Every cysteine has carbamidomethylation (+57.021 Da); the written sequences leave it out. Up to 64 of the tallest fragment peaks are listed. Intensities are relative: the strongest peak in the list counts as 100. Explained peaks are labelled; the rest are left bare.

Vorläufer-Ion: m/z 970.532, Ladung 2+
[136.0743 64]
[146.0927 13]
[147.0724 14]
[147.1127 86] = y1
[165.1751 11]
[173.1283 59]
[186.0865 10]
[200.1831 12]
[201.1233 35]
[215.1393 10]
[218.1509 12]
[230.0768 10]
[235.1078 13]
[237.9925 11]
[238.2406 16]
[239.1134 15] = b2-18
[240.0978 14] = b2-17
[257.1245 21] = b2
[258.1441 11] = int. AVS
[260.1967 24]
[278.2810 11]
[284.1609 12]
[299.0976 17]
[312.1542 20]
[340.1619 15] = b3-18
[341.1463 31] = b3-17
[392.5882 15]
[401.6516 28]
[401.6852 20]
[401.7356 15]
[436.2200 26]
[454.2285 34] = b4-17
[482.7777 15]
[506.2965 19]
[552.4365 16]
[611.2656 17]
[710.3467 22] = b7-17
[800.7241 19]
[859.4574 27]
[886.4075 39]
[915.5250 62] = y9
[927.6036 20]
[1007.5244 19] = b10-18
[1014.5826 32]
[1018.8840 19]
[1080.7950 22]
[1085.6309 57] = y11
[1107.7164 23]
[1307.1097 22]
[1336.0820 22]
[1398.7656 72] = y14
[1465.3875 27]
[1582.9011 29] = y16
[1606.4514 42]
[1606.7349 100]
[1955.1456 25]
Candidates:
* QQTLANAQAVSANVANLVK - 90%
Modifications: none; Formula: C82H142N26O28; Calculated mass: 1939.0487 Da; Explained intensity: 33%; Backbone bonds with an ion: 6 of 18; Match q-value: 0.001

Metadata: The sample material stems from Schistosoma mansoni. enzyme=trypsin. Acquisition instrument: Q Exactive HF.